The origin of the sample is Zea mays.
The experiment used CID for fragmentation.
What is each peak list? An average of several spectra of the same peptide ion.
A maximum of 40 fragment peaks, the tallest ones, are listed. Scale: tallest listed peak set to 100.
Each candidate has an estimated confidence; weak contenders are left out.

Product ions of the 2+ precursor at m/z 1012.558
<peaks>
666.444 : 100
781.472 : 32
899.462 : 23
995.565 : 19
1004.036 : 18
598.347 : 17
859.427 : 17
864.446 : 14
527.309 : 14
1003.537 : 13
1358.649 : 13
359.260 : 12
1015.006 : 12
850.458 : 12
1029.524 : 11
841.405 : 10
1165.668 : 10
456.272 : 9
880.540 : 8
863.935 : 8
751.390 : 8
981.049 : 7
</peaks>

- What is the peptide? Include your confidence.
  IIAGTAANM(ox)GIDVDPPILVK
Probability correct: 0.99
Next best: none found

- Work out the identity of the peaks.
  359.260: y3
456.272: b5
527.309: b6
598.347: b7
666.444: y6
781.472: y7
841.405: b9-H2O
859.427: b9
863.935: y17++
864.446: y17++ iso1
880.540: y8
899.462: y18++
995.565: y9
1003.537: precursor-H2O++
1004.036: precursor-NH3++
1029.524: b11
1165.668: y11
1358.649: b14